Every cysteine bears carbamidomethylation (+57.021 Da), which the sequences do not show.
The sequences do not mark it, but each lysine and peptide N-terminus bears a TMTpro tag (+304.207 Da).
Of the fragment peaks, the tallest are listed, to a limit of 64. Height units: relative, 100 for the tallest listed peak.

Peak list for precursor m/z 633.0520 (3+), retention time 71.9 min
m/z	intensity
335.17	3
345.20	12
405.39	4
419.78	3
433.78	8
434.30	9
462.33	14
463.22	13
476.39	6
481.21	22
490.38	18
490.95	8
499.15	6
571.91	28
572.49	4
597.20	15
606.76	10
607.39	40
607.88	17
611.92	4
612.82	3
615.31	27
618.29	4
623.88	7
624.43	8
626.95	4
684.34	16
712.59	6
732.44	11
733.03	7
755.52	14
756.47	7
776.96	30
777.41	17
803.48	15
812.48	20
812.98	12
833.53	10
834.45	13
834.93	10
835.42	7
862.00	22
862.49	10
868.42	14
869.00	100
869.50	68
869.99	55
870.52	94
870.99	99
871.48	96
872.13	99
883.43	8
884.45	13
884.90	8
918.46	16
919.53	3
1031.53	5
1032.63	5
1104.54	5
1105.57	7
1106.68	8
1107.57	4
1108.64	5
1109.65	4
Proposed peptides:
* EKLYAPLEAVR (firm, 99%)
Modified residues: only the fixed ones
Chemical formula: C75[13C]14H147N17[15N]4O23
Monoisotopic mass: 1896.1330 Da
Share of listed intensity explained: 22%
Backbone bonds with an ion: 9 of 10
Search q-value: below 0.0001
Neutral mass: 1896.134 Da
Residues whose order the peaks leave open: P6-L7
Fragment matches: y(3) = 345.20, b(2)++ = 433.78, b(1) = 434.30, b(3)++ = 490.38, b(4)++ = 571.91, b(5)++ = 607.39, y(6) = 684.34, b(7)++ = 712.59, y(10)++ = 732.44, y(7) = 755.52, y(7) isotope = 756.47, b(8)++ = 776.96, b(9)-H2O++ = 803.48, b(9)++ = 812.48, b(10)++ = 862.00, y(8) = 918.46, y(8) isotope = 919.53, y(9) = 1031.53

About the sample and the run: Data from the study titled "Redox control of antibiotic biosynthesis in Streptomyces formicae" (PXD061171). Taxon: Streptomyces formicae. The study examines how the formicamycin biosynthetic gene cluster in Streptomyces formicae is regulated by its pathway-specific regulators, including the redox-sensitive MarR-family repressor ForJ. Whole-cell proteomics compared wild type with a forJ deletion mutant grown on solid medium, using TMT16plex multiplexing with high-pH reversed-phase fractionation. Recorded for this sample: material: whole-cell biomass; medium: SFM agar; time: 5 days growth. The enzyme used for digestion was trypsin. These are CID spectra acquired on Orbitrap Eclipse. MS2 resolution: low (0.5 m/z tolerance).